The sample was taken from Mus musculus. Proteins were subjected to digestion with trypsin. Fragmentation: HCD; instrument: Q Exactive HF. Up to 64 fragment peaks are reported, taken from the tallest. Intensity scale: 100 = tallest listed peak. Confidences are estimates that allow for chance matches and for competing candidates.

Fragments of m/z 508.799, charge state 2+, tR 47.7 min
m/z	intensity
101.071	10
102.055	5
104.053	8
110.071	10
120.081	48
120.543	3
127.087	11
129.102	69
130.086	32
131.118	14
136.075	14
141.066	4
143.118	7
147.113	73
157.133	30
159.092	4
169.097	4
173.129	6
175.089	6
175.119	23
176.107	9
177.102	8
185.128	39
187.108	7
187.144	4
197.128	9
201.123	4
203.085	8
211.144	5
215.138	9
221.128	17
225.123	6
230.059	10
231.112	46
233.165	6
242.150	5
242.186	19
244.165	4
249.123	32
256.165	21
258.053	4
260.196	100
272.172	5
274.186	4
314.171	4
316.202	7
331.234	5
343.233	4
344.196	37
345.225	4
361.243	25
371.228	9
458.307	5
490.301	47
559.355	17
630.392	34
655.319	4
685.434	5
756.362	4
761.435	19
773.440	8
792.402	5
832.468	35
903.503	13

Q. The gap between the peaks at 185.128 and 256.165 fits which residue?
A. With a residue mass of 71.037, alanine (A) matches the gap of 71.037.

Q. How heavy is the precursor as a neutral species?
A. 1015.583 Da [(m/z − 1.00728) × 2].

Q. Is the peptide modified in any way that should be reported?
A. Modifications to report: none.

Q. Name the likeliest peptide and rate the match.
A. LAAMATLVAR (0.99)

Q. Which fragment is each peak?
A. 175.119 y_1; 345.225 y_3; 458.307 y_4; 559.355 y_5; 630.392 y_6; 761.435 y_7; 832.468 y_8; 903.503 y_9; 185.128 b_2; 256.165 b_3; 157.133 a_2; 104.053 imm. M

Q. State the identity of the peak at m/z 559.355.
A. The annotation at m/z 559.355 is y_5, which stands for the last 5 residues (TLVAR), charge 1+.

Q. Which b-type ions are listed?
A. b2 and b3.

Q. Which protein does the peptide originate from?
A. 28S rRNA (cytosine-C(5))-methyltransferase (Nsun5, Q8K4F6), residues 264 to 273.

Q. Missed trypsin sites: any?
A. It has none.